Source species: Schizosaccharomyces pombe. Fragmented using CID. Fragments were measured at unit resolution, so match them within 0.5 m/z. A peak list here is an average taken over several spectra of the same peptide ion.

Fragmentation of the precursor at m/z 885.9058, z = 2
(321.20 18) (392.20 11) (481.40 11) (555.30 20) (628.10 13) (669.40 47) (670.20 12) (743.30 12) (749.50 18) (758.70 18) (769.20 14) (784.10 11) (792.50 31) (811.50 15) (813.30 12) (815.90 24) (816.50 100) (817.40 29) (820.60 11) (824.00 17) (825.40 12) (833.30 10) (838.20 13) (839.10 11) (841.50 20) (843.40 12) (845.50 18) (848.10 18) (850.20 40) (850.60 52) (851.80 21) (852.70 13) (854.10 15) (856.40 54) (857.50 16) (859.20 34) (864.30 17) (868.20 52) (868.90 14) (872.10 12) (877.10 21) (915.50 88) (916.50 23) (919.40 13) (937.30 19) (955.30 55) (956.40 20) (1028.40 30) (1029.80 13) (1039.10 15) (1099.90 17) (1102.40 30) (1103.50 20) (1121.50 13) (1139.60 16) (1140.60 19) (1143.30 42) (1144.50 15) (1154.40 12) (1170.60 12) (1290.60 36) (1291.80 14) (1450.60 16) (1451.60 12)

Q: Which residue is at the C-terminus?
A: Lysine (K).

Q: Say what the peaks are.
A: y3 = 321.20, y4 = 392.20, y5 = 555.30, y6 = 669.40, y7 = 816.50, y8 = 915.50, y9 = 1028.40, y10 = 1143.30, y11 = 1290.60, b5 = 628.10, b6 = 743.30, b7 = 856.40, b8 = 955.30, b9 = 1102.40, b12 = 1450.60, b7-H2O = 838.20, b8-H2O = 937.30, prec-H2O 2+ = 877.10, y7 13C = 817.40, b7 13C = 857.50, y8 13C = 916.50, b8 13C = 956.40, b9 13C = 1103.50, y10 13C = 1144.50, b12 13C = 1451.60

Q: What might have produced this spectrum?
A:
* GEFM(ox)FDIVFNYASSK (0.99)

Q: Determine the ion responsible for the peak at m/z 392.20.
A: m/z 392.20 is labelled y4, which refers to the last 4 residues (ASSK), charge 1+.